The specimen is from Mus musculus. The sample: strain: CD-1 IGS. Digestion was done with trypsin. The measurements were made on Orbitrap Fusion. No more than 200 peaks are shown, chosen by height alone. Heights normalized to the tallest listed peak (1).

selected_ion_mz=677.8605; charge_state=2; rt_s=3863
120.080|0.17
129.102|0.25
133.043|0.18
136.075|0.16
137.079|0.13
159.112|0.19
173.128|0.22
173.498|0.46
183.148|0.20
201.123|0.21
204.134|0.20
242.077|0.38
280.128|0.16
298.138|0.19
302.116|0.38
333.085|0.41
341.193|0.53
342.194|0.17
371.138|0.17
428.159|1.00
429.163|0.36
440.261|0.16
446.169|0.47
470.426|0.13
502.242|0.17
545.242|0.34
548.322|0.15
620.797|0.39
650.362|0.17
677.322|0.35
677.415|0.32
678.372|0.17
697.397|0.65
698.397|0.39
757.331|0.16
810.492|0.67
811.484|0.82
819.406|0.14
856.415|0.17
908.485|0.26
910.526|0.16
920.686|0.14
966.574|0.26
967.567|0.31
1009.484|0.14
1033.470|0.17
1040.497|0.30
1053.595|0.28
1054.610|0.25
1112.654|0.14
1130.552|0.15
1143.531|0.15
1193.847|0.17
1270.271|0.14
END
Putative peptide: [Formyl]-LC[Carbamidomethyl]SGVLGTVVHGK, probability 0.90
Mods: formylation on the N-terminus and carbamidomethylation on C2
Formula: C58H99N17O18S
Calculated monoisotopic mass: 1353.7075 Da
Error: -0.8 ppm
Explained intensity: 43%
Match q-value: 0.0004
Taxon: Mus musculus
Fragment matches:
ion	m/z
y1-H2O	129.102
immonium C(cam)	133.043
y2	204.134
b2	302.116
y3	341.193
y3 isotope	342.194
b3-H2O	371.138
b4-H2O	428.159
b4-H2O isotope	429.163
y4	440.261
b4	446.169
b5	545.242
y7	697.397
y7 isotope	698.397
y8	810.492
y10	966.574
y11	1053.595